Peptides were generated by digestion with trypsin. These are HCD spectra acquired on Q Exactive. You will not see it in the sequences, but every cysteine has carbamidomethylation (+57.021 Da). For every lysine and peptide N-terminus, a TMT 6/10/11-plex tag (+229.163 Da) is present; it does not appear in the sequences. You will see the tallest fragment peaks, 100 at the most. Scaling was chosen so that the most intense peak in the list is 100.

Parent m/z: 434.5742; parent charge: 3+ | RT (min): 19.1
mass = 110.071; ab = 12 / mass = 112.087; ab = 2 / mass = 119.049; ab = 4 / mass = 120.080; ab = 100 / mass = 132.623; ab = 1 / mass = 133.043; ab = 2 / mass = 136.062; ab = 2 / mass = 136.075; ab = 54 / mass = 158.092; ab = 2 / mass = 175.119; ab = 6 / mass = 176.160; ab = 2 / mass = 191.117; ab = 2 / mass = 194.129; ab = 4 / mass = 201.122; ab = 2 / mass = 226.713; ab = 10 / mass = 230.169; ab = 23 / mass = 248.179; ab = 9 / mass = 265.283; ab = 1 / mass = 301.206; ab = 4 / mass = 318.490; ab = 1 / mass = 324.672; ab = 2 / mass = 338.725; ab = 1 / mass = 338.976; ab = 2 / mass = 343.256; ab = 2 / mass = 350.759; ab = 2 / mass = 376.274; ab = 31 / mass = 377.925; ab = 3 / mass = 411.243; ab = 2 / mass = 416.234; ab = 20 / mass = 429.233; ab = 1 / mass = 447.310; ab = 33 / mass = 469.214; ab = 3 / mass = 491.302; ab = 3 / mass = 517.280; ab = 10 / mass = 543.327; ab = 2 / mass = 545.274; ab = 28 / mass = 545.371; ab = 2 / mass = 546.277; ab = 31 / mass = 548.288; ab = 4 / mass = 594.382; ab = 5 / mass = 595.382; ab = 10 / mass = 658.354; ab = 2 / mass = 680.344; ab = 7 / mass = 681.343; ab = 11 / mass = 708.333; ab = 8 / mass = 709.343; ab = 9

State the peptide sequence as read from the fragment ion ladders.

The 3+ precursor ion, m/z 434.5742, has neutral mass 1300.701 Da.

y ions in order from the C-terminus, measured from water plus a proton (19.018):
y1 376.274: +357.256 = K(+229.16)
y2 447.310: +71.036 = A
y3 594.382: +147.072 = F
Between the last y ion and the whole peptide (MH+): 707.33 = a gap (residues unknown)

b series, read from the N-terminus, starting from a proton (1.007):
b1 301.206: +300.199 = A with the terminal +229.16
b2 416.234: +115.028 = D
b3 545.274: +129.040 = E
b4 708.333: +163.059 = Y
Gap from the last b ion to MH+ - H2O: 575.36 = a gap (residues unknown)

The peptide assignment is ADEYFAK, for which the calculated mass is 1300.707 Da.

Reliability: confident, 99%
Fragment ions: imm F (120.080); imm Y (136.075); intact tag (230.169); b1 (301.206); y1 (376.274); b2 (416.234); y2 (447.310); a3 (517.280); b3 (545.274); y3 (594.382); a4 (680.344); b4 (708.333)